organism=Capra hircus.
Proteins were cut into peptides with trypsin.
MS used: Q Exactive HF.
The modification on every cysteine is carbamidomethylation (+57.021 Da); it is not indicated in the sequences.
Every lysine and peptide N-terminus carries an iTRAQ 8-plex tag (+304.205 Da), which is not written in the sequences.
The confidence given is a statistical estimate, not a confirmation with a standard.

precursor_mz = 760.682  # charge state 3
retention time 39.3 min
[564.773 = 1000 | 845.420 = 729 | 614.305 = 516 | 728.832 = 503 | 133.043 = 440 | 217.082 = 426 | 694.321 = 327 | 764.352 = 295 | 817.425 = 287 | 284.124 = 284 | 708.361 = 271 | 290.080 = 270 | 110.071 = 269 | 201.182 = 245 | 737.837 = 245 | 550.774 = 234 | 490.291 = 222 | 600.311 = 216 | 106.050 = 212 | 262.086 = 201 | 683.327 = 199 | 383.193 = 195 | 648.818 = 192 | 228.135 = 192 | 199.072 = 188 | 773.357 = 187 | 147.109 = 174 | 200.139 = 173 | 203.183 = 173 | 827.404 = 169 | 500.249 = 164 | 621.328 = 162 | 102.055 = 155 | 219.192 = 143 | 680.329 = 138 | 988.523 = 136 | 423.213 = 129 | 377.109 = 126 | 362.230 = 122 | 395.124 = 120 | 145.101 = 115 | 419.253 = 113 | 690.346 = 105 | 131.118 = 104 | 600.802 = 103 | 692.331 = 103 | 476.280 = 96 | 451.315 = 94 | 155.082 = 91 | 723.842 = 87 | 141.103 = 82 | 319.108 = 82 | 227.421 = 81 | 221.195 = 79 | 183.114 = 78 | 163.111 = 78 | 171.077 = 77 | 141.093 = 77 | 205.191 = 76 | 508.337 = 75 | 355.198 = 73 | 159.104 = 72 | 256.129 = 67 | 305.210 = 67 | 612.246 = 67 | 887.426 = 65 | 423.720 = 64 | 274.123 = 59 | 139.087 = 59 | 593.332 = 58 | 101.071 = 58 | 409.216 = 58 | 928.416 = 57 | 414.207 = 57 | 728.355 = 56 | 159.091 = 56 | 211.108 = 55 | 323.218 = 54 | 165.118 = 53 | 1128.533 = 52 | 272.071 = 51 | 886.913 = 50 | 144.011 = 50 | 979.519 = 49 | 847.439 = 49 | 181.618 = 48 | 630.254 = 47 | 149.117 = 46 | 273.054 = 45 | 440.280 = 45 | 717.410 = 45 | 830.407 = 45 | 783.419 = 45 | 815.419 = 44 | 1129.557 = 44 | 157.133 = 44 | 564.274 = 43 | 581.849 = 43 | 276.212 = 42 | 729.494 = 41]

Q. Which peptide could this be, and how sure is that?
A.
- GQMSHPGEVCSALNLCES: 99%

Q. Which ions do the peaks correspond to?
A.
- imm Q, 101.071
- imm E, 102.055
- y1, 106.050
- imm H, 110.071
- imm C(cam), 133.043
- PG internal, 155.082
- LN-CO internal, 200.139
- y2-H2O, 217.082
- LN internal, 228.135
- CE-CO internal, 262.086
- CE-H2O internal, 272.071
- LC internal, 274.123
- PGE internal, 284.124
- CE internal, 290.080
- tag ion, 305.210
- CSA internal, 319.108
- b1, 362.230
- y3-H2O, 377.109
- PGEV internal, 383.193
- y3, 395.124
- b5-H2O++, 414.207
- b5++, 423.213
- b2, 490.291
- b7++, 500.249
- b8++, 564.773
- a3, 593.332
- b9++, 614.305
- b3, 621.328
- PGEVCS internal, 630.254
- b4-H2O, 690.346
- b10++, 694.321
- b4, 708.361
- b11-H2O++, 728.832
- b11++, 737.837
- b12-H2O++, 764.352
- b12++, 773.357
- a5, 817.425
- b5-H2O, 827.404
- b5, 845.420
- b14++, 886.913
- b8, 1128.533

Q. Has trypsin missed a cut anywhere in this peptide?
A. No, none.

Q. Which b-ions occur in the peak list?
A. b1, b2, b3, b4, b5, b7, b8, b9, b10, b11, b12 and b14.

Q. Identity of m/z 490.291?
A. The annotation at m/z 490.291 is b2, which stands for the first 2 residues (GQ), charge 1+.